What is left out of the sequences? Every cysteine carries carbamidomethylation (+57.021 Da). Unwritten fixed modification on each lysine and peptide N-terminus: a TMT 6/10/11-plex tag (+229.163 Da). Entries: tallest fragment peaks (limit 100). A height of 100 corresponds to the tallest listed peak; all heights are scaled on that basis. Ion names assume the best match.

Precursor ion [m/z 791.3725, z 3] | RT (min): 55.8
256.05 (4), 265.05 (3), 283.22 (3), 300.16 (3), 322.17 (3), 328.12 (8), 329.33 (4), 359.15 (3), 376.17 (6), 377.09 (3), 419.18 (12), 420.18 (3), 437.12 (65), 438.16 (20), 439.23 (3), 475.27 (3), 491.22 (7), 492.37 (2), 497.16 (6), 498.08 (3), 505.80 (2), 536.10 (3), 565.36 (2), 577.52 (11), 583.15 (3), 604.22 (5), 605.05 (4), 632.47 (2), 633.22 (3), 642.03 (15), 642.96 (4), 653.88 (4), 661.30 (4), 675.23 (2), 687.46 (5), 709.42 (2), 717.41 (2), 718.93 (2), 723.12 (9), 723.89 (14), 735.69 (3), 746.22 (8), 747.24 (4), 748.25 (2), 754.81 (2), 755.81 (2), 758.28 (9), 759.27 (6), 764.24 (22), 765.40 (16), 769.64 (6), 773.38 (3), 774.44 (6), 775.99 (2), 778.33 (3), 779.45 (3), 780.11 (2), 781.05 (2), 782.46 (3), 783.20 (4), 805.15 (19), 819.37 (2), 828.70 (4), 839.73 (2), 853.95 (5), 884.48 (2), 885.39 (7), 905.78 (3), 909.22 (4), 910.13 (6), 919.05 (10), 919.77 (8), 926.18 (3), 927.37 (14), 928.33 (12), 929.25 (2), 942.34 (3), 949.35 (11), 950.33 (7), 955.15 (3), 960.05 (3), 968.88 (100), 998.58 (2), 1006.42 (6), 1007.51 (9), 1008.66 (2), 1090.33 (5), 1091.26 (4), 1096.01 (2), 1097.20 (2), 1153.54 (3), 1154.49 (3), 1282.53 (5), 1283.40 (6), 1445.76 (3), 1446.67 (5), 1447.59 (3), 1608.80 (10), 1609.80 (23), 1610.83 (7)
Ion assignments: y4 = 437.12, y5 = 536.10, y7 = 764.24, y8 = 927.37, y9 = 1090.33, b7 = 949.35, b8 = 1006.42, b9 = 1153.54, b9^2 = 577.52, b10 = 1282.53, b10^2 = 642.03, b11^2 = 723.12, b12 = 1608.80, b12^2 = 805.15, b14^2 = 919.05, b15^2 = 968.88, y2-18 = 265.05, y4-18 = 419.18, y7-18 = 746.22, a6 = 758.28, y4-18 isotope = 420.18, y4 isotope = 438.16, y7-18 isotope = 747.24, b7 isotope = 950.33, y9 isotope = 1091.26, b9 isotope = 1154.49
Top candidate: DLGDGVYGFEYYPMVPGTY
Reliability: very high, 99%
Other possibilities: none
Chemical formula: C109[13C]4H155N20[15N]O33S | Calculated monoisotopic mass: 2371.0921 Da | Precursor mass error: +1.5 ppm | Intensity explained: 54% | Protein's organism: Homo sapiens | Order not shown by the fragments: D1-Y7, P13-M14, P16-Y19

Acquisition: Taxon: Homo sapiens. Sample details: material: cells (streptavidin-enriched proximity-labeled proteins); genotype: doxycycline-inducible AT1R-APEX overexpression; extract: biotin-streptavidin enrichment; method: TMT multiplexed labeling, Orbitrap. Enzyme: trypsin. The data were collected using CID fragmentation. Fragments were measured at unit resolution, so match them within 0.5 m/z.